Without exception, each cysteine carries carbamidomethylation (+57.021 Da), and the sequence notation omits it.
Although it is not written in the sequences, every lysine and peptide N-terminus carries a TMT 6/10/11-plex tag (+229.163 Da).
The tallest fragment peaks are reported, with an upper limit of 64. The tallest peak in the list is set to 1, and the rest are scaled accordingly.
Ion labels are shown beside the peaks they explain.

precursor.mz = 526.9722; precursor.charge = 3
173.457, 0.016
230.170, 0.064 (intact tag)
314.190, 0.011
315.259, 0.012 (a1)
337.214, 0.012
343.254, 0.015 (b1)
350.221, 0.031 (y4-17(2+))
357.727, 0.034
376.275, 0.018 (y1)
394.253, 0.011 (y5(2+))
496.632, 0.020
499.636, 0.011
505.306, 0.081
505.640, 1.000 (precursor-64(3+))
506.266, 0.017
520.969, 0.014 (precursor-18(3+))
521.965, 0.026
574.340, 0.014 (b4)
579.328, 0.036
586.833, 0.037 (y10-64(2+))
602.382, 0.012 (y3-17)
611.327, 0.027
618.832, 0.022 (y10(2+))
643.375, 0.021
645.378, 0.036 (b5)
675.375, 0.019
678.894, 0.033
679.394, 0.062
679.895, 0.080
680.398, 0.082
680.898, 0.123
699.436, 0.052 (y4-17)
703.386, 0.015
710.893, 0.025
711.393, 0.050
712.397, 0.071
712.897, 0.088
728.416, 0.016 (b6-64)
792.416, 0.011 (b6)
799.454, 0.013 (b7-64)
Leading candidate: LGSSAM[+15.9949]APSRK
Reliability: fairly confident, 90%
Lower-ranked matches: none
Molecular formula: C61[13C]8H121N17[15N]2O20S
Error: -1.1 ppm
Bonds covered: 5 of 10
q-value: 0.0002
Organism: Homo sapiens

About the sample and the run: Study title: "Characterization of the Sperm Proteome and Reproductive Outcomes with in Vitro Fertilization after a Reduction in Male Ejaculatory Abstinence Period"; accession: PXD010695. The specimen is from Homo sapiens. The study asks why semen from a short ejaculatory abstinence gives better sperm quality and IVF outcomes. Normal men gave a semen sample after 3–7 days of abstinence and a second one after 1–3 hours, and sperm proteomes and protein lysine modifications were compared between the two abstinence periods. The sample: material: sperm from semen; clinical group: normal. The peptides come from proteins digested with trypsin. The measurements used Orbitrap Fusion as the mass spectrometer and HCD for fragmentation.